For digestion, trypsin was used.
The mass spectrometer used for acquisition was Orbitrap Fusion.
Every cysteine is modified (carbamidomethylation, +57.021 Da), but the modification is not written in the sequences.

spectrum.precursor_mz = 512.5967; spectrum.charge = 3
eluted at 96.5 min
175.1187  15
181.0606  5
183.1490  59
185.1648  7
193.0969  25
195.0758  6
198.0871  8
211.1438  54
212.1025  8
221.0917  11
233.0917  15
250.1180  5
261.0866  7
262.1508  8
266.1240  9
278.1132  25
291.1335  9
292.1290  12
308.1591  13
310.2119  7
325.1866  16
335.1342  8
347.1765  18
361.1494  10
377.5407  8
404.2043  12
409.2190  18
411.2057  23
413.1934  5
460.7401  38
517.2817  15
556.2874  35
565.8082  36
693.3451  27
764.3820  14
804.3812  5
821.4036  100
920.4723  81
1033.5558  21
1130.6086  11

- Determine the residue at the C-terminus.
  Arginine, symbol R.

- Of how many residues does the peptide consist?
  Number of residues: 14.

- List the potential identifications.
  AGYNPLVGAHFFSR
Confidence in the match: near certain

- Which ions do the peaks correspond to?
  - y1, 175.1187
- y2, 262.1508
- y3, 409.2190
- y4, 556.2874
- y5, 693.3451
- y5++, 347.1765
- y6, 764.3820
- y7, 821.4036
- y7++, 411.2057
- y8, 920.4723
- y8++, 460.7401
- y9, 1033.5558
- y9++, 517.2817
- y10, 1130.6086
- y10++, 565.8082
- b3, 292.1290
- y7-NH3, 804.3812
- int. PL-CO, 183.1490
- int. GY-CO, 193.0969
- int. PL, 211.1438
- int. NP, 212.1025
- int. GY, 221.0917
- int. YN-CO, 250.1180
- int. GAH, 266.1240
- int. YN, 278.1132
- int. PLV, 310.2119
- int. NPL, 325.1866
- int. GYN, 335.1342
- int. GAHF, 413.1934